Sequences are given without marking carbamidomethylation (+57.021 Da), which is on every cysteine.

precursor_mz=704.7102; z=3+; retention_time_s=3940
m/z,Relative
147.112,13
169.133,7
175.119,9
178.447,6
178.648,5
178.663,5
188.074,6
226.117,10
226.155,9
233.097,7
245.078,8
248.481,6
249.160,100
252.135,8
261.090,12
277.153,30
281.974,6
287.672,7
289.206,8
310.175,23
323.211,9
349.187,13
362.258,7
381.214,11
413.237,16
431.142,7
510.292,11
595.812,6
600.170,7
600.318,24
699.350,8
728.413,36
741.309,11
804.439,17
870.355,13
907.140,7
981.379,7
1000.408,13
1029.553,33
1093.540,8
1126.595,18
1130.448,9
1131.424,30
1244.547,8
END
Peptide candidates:
1. KPPGPPPGPPPPQVVQM[Oxidation]YGR - 90%
Mods: oxidation on M17
Theoretical neutral mass: 2111.0986 Da
Bonds covered: 8 of 19
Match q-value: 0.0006
Source protein: WW domain-binding protein 11 (WBP11, Q9Y2W2)
Precursor neutral mass: 2111.109 Da
Order taken from the database: K1-P2, G4-P6, P7-G8, P12-G19
Assignments:
- y1, 175.119
- y9, 1093.540
- y10 2+, 595.812
- b2, 226.155
- b3, 323.211
- b6 2+, 287.672
- b8, 728.413
- b9 2+, 413.237
- b11 2+, 510.292
- y7-CH4SO, 804.439
- y9-CH4SO, 1029.553

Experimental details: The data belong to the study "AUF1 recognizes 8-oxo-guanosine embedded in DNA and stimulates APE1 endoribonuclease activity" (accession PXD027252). Species sampled: Homo sapiens. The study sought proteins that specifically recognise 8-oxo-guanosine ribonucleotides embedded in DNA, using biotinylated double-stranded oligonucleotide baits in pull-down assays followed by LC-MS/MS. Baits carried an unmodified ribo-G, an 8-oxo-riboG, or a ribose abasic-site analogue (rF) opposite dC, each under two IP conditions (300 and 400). Pull-down with biotinylated dsDNA oligonucleotide baits; tryptic peptides on Acclaim PepMap RSLC C18 nano column, 125 min gradient, Q Exactive Plus data-dependent top-15 acquisition. The protease used was trypsin. Fragmentation = HCD.